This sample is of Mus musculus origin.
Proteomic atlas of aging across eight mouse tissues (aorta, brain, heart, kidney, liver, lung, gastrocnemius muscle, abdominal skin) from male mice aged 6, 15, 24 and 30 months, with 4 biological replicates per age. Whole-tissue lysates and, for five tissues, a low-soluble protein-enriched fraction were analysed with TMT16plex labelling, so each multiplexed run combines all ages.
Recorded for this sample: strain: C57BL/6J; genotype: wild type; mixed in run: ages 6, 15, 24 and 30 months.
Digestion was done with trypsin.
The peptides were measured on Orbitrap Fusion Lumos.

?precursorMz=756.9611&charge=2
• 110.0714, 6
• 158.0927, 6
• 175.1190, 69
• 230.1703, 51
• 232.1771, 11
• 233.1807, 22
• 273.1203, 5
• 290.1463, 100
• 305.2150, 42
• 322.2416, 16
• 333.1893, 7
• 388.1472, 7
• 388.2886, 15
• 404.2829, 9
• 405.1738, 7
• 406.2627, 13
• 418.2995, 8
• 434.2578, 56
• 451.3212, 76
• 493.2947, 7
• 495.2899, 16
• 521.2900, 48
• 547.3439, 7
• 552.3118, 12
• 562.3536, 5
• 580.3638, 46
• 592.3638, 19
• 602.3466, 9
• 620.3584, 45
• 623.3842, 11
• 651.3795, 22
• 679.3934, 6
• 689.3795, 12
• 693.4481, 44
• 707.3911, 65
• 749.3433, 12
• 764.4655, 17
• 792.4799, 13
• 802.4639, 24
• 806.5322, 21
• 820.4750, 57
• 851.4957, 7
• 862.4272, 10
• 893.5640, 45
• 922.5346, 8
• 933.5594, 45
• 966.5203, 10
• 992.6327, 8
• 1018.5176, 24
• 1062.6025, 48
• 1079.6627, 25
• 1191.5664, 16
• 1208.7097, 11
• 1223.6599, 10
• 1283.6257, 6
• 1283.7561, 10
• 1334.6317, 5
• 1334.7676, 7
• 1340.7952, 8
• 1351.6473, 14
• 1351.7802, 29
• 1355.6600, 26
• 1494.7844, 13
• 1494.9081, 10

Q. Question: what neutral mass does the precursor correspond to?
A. 1511.908 Da; that is (m/z − 1.00728) times 2.

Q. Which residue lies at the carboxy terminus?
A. The residue is lysine (K).

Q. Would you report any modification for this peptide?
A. Yes, this peptide carries a TMTpro tag on the N-terminus and a TMTpro tag on K8.

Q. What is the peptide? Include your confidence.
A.
1) [TMTpro]-ESVSLLEK[TMTpro] | 99%

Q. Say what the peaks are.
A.
305.2150 → intact tag
406.2627 → a1
434.2578 → b1
451.3212 → y1
493.2947 → a2
521.2900 → b2
562.3536 → y2-H2O
580.3638 → y2
592.3638 → a3
602.3466 → b3-H2O
620.3584 → b3
679.3934 → a4
689.3795 → b4-H2O
693.4481 → y3
707.3911 → b4
792.4799 → a5
802.4639 → b5-H2O
806.5322 → y4
820.4750 → b5
893.5640 → y5
933.5594 → b6
992.6327 → y6
1062.6025 → b7
1079.6627 → y7

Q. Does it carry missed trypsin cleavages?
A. None were missed.

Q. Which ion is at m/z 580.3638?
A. What appears at m/z 580.3638 is y2, namely the last 2 residues (EK), charge 1+.

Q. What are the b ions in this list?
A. b1, b2, b3, b4, b5, b6 and b7.

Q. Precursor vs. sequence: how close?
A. The m/z calculates to 756.9601, so the error is +1.3 ppm.